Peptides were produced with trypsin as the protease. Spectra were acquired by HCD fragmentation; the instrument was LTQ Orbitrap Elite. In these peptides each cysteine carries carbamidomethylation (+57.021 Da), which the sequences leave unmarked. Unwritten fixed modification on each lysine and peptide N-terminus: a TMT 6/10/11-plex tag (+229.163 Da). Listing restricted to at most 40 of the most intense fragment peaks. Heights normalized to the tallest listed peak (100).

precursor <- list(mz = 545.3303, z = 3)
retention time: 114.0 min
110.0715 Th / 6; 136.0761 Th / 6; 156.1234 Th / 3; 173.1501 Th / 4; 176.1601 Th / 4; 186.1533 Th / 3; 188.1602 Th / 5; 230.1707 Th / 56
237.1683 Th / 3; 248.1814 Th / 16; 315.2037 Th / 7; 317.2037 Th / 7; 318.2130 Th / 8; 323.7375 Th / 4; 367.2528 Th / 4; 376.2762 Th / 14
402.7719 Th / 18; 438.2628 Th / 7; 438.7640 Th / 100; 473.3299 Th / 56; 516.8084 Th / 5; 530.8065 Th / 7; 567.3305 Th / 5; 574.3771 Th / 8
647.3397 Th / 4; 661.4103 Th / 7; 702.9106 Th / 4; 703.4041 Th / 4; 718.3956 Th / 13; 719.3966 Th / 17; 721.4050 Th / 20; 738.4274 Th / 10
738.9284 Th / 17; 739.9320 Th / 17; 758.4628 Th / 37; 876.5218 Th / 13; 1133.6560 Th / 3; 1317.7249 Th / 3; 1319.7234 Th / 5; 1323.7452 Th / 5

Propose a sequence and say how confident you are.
{"SKSDPSTPK": "99%"}

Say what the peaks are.
376.2762: y1
473.3299: y2
237.1683: y2++
574.3771: y3
661.4103: y4
758.4628: y5
317.2037: b1
876.5218: b4
438.7640: b4++
530.8065: b6++
230.1707: whole tag